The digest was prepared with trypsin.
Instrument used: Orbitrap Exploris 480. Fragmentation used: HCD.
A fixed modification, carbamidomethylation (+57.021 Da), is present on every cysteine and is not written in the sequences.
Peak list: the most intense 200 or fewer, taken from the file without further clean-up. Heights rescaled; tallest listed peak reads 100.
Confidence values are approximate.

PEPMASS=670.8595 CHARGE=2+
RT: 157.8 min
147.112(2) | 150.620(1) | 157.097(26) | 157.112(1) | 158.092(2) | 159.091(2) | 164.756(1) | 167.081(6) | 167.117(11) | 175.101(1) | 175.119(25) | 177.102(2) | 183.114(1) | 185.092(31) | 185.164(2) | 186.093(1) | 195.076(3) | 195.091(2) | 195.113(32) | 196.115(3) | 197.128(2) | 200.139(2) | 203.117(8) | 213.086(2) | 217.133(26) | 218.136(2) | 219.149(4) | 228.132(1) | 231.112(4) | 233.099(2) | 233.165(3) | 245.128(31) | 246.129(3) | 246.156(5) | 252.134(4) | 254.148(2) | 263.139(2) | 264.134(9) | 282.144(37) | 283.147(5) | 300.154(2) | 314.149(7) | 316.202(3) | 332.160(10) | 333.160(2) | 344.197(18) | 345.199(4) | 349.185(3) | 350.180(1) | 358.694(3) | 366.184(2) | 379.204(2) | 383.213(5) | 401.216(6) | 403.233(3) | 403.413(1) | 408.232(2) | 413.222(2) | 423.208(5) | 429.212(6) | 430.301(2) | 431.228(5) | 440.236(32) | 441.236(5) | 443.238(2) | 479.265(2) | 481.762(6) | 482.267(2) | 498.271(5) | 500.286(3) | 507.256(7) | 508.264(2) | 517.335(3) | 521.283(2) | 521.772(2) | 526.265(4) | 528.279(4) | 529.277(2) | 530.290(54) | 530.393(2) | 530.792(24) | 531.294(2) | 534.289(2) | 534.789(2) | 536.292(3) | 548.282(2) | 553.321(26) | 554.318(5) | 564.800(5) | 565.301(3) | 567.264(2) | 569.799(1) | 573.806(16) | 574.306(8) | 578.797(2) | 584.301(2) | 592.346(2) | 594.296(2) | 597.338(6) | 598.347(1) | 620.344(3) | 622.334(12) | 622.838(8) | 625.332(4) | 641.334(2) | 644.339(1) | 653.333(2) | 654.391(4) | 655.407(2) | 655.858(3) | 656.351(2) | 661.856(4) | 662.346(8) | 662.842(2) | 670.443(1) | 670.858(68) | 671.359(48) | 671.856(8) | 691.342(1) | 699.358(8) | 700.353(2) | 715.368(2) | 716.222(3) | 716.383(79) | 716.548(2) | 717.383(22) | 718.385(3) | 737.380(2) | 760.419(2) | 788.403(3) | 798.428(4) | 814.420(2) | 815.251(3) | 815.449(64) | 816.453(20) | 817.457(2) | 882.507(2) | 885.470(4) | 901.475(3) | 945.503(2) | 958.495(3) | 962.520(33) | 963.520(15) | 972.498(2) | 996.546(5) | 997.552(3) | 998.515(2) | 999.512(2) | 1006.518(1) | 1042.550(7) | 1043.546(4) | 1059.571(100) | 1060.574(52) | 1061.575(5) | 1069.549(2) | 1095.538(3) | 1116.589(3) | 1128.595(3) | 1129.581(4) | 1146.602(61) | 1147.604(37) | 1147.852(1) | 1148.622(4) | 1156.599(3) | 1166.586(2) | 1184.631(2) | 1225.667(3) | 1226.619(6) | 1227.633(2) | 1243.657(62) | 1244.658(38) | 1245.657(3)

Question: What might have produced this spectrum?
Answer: PPSPFVYLGHAR, near certain, 99%

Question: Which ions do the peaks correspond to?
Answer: 175.119 [y1 +R]; 246.156 [y2 +A]; 383.213 [y3 +H]; 440.236 [y4 +G]; 553.321 [y5 +L]; 716.383 [y6 +Y]; 358.694 [y6²⁺]; 815.449 [y7 +V]; 408.232 [y7²⁺]; 962.520 [y8 +F]; 481.762 [y8²⁺]; 1059.571 [y9 +P]; 530.290 [y9²⁺]; 1146.602 [y10 +S]; 573.806 [y10²⁺]; 1243.657 [y11 +P]; 622.334 [y11²⁺]; 195.113 [b2 +PP]; 282.144 [b3 +S]; 526.265 [b5 +PF]; 625.332 [b6 +V]; 788.403 [b7 +Y]; 901.475 [b8 +L]; 958.495 [b9 +G]; 548.282 [b10²⁺ +H]; 1166.586 [b11 +A]; 158.092 [y1-NH3]; 366.184 [y3-NH3]; 423.208 [y4-NH3]; 536.292 [y5-NH3]; 699.358 [y6-NH3]; 350.180 [y6-NH3²⁺]; 798.428 [y7-NH3]; 945.503 [y8-NH3]; 1042.550 [y9-NH3]; 521.772 [y9-NH3²⁺]; 1128.595 [y10-H2O]; 1129.581 [y10-NH3]; 564.800 [y10-H2O²⁺]; 1226.619 [y11-NH3]; 177.102 [b2-H2O]; 264.134 [b3-H2O]; 167.117 [a2]; 254.148 [a3]; 498.271 [a5]; 597.338 [a6]; 661.856 [precursor-H2O²⁺]; 662.346 [precursor-NH3²⁺]; 670.858 [precursor²⁺]; 157.097 [int. PS-CO]; 167.081 [int. PS-H2O]; 185.092 [int. PS]; 217.133 [int. PF-CO]; 245.128 [int. PF]; 263.139 [int. VY]; 314.149 [int. SPF-H2O]; 332.160 [int. SPF]; 344.197 [int. PFV]; 429.212 [int. PSPF]; 431.228 [int. SPFV]; 507.256 [int. PFVY]; 528.279 [int. PSPFV]; 620.344 [int. PFVYL]; 691.342 [int. PSPFVY]; 186.093 [int. PS M+1]; 196.115 [b2 M+1]; 218.136 [int. PF-CO M+1]; 246.129 [int. PF M+1]; 283.147 [b3 M+1]; 333.160 [int. SPF M+1]; 345.199 [int. PFV M+1]; 441.236 [y4 M+1]; 482.267 [y8²⁺ M+1]; 508.264 [int. PFVY M+1]; 529.277 [int. PSPFV M+1]; 530.792 [y9²⁺ M+1]; 531.294 [y9²⁺ M+2]; 565.301 [y10-H2O²⁺ M+1]; 574.306 [y10²⁺ M+1]; 598.347 [a6 M+1]; 622.838 [y11²⁺ M+1]; 662.842 [precursor-NH3²⁺ M+1]; 671.359 [precursor²⁺ M+1]; 671.856 [precursor²⁺ M+2]; 717.383 [y6 M+1]; 718.385 [y6 M+2]; 816.453 [y7 M+1]; 817.457 [y7 M+2]; 963.520 [y8 M+1]; 1043.546 [y9-NH3 M+1]; 1060.574 [y9 M+1]; 1061.575 [y9 M+2]; 1147.604 [y10 M+1]; 1227.633 [y11-NH3 M+1]; 1244.658 [y11 M+1]; 1245.657 [y11 M+2]

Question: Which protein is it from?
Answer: 2-hydroxychromene-2-carboxylate isomerase (Rmet_2968, Q1LJ35), residues 11 to 22.

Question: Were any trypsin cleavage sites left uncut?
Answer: Missed cleavages: none.

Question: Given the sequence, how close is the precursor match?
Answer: Using the theoretical m/z of 670.8591, one obtains an error of +0.6 ppm.

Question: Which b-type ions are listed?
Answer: b2, b3, b5, b6, b7, b8, b9, b10 and b11.